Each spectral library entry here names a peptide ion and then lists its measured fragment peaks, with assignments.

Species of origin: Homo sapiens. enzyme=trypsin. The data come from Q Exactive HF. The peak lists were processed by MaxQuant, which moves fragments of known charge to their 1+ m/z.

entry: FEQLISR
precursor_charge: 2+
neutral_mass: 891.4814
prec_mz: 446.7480
moz: [145.0967,147.1128,149.0230,149.0445,158.0923,167.0551,168.0557,169.0969,173.0918,173.1274,174.0545,175.1189,186.0915,187.1076,187.1438,197.0914,197.1278,199.1816,201.0869,201.1227,207.1129,214.1191,214.1541,215.1135,215.1386,217.4176,225.0423,229.1281,230.0777,240.0969,242.1488,245.1237,246.1553,249.1229,262.1506,277.1184,304.1634,316.1592,329.1468,353.1793,358.2115,359.0273,360.0264,375.2342,397.2080,402.2446,405.1780,428.2549,429.2428,451.2290,488.3180,537.2778,564.3163,598.3665,599.3498,616.3773,650.3588,679.3397,727.4036,745.4215,746.4117,776.3463,779.3971,793.3814]
I: [6.7,12.7,7.8,5.5,20.3,12.4,6.1,8.8,9.1,5.7,7.0,73.1,16.3,7.4,7.5,6.6,6.6,5.1,8.2,11.0,4.7,5.9,5.3,10.2,12.9,22.0,4.9,10.2,4.8,5.6,5.1,13.6,42.5,64.7,27.5,23.3,5.1,6.4,5.8,7.0,4.9,26.2,83.9,33.4,5.6,6.7,6.8,9.3,8.0,22.9,48.3,6.9,18.5,28.2,35.4,100.0,19.6,29.7,15.6,28.3,11.2,9.5,6.4,31.3]
assignment: [null,null,null,null,"y1-NH3",null,null,null,null,"internal IS-CO",null,"y1",null,null,null,null,null,null,null,"internal IS",null,null,"internal QL-CO",null,null,null,null,null,null,null,"internal QL","y2-NH3",null,"a2","y2","b2",null,null,null,null,"y3-NH3",null,null,"y3",null,null,"b3",null,null,null,"y4",null,null,"y5-H2O","y5-NH3","y5",null,null,"y6-H2O","y6",null,null,null,null]
Confidence in the match: 0.99

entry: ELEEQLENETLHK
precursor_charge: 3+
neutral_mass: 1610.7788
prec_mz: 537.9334
moz: [147.1124,167.0550,173.1282,175.1188,183.1126,185.1282,187.1430,197.1281,201.1236,213.0861,215.1391,217.1330,217.1588,225.1231,226.0827,229.1184,233.1322,240.0962,241.0817,243.1340,244.0912,246.1459,266.1608,277.1172,284.1719,299.0597,304.4482,351.1296,354.1658,360.0280,369.1390,373.2122,391.7583,416.0326,465.1964,466.7591,498.3005,547.7788,558.3669,559.3721,700.3752,724.3522,727.4395,741.3857,783.4736,809.4927,810.4897,813.4586,828.5046,852.4151,870.4252,889.4630,983.5087]
I: [15.7,13.5,6.4,10.4,5.9,5.0,5.4,75.3,7.3,6.4,54.3,13.9,45.1,22.5,5.7,6.4,7.7,18.4,19.1,19.2,5.7,6.5,15.7,17.7,27.2,100.0,17.1,9.7,11.0,11.4,20.6,7.0,6.7,16.9,7.3,18.3,9.0,6.3,7.1,8.8,9.7,7.1,5.7,20.8,7.0,10.4,20.0,7.2,14.5,10.8,21.5,7.3,14.2]
assignment: ["y1",null,null,null,null,null,null,null,null,null,"a2",null,null,"b2-H2O",null,null,null,null,null,"b2",null,null,"y2-H2O",null,"y2",null,null,null,"b3-H2O",null,null,null,null,null,null,null,"y4","y9-NH3++",null,null,null,"b6-H2O",null,"y6",null,null,null,null,null,"y7-H2O","y7",null,"y8"]
Confidence in the match: 0.99

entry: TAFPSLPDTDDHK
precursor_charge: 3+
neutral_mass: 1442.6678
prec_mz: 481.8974
moz: [145.0967,147.1123,156.0763,157.0970,159.0764,159.0909,167.0813,173.0914,173.1279,175.1183,181.0969,183.1119,185.0916,185.1639,187.1437,191.1175,199.1802,201.1220,213.0861,213.1584,217.1343,219.1128,221.1278,228.1340,230.1502,235.1072,245.1271,248.1610,253.0923,263.1009,266.1627,280.1650,284.1706,298.1760,314.1485,319.1971,320.1598,332.1591,334.1411,368.8525,386.8610,399.1969,405.1734,426.1622,452.2463,514.2240,544.1884,597.2746,598.2654,599.3491,615.2682,653.2490,681.2505,699.2491,714.4042,719.7866,730.2950,744.3569,809.3324,810.3472,815.3956,827.3500,1009.4455,1027.4608]
I: [64.4,23.8,7.6,12.2,9.6,5.1,46.8,47.3,12.4,17.2,9.1,7.9,41.0,8.9,14.1,55.3,6.9,7.6,9.7,6.1,7.8,20.4,10.4,5.2,6.4,9.8,9.9,23.6,11.9,8.6,18.3,25.0,39.8,8.2,16.7,11.8,12.3,8.3,7.1,5.7,9.6,11.2,8.9,9.3,6.6,7.5,20.5,18.9,6.5,9.6,21.2,7.4,19.3,10.4,5.7,5.2,18.7,56.8,18.1,5.4,23.3,100.0,6.2,17.0]
assignment: ["a2","y1",null,null,null,null,null,"b2",null,null,null,null,null,null,null,null,null,null,null,null,null,null,null,null,null,null,null,null,null,null,"y2-H2O","internal PSL-H2O","y2","internal PSL","internal FPS-H2O",null,"b3","internal FPS",null,null,null,"y3","y7-H2O++",null,null,"y4","internal PDTDD",null,null,null,"y5",null,null,null,null,null,"y6",null,"y7-H2O",null,null,"y7","y9-H2O","y9"]
Confidence in the match: 0.99

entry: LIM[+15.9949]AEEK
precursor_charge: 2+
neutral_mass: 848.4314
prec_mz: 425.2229
moz: [147.1126,155.0704,155.0806,158.0920,159.0766,160.8217,166.0607,173.0756,173.0922,175.1187,180.1021,191.0857,191.1175,197.1291,199.1803,201.0865,201.1229,219.0797,221.1286,223.1082,225.0996,227.1749,240.1347,254.1482,258.1446,259.0920,272.1720,276.1556,280.1396,284.1253,285.1337,336.6811,343.2074,348.1223,350.6862,351.1856,374.2076,387.1854,397.2566,405.1982,408.2312,413.1653,417.2450,458.2310,461.2036,476.2333,477.1674,483.2660,532.2448,541.2537,559.2711,564.3051,600.3663,623.2696,630.2816,633.3025,646.3298,672.3574,676.3361,683.3558,701.3319,718.6719,736.3516,736.3571]
I: [25.5,23.3,4.2,4.8,4.3,3.0,4.1,2.6,5.4,24.1,12.2,6.0,8.5,3.2,100.0,4.6,5.1,25.0,5.7,5.0,3.6,15.4,10.1,34.3,30.5,6.9,6.5,33.1,5.7,6.7,13.6,9.1,3.6,16.4,3.8,6.1,3.2,15.5,4.8,7.6,4.3,6.9,3.4,3.2,4.0,31.1,6.4,12.1,5.1,3.4,80.9,7.0,4.4,90.5,4.7,3.9,3.2,24.9,4.2,8.3,8.3,4.2,11.7,20.5]
assignment: ["y1",null,null,null,null,null,null,null,"internal AE-CO",null,null,"internal M[+15.9949]A-CO",null,null,"a2","internal AE",null,"internal M[+15.9949]A",null,null,null,"b2",null,null,"y2-H2O","internal EE",null,"y2",null,null,null,null,null,"internal M[+15.9949]AE",null,null,"b3","y3-H2O",null,"y3",null,null,null,"y4-H2O","internal IM[+15.9949]AE","y4","internal M[+15.9949]AEE",null,null,null,"y5-CH4SO",null,null,"y5",null,null,null,"y6-CH4SO",null,null,null,null,null,"y6"]
Confidence in the match: 0.95

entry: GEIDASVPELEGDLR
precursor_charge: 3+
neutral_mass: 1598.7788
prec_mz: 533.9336
moz: [159.0754,175.1192,187.0714,199.1079,227.1021,239.0936,256.0933,288.2017,291.9557,300.1539,369.1764,460.2522,461.0931,589.2902,702.3774,720.5483,831.4188,928.4695,1059.7129,1292.9553]
I: [29.2,24.5,27.7,37.2,38.3,14.0,22.5,100.0,13.2,16.3,15.2,20.7,12.3,41.5,56.2,16.3,23.2,61.4,13.1,15.8]
assignment: ["a2","y1","b2","internal PE-CO","internal PE",null,null,"y2",null,"b3",null,"y4",null,"y5","y6",null,"y7","y8",null,null]
Confidence in the match: 0.99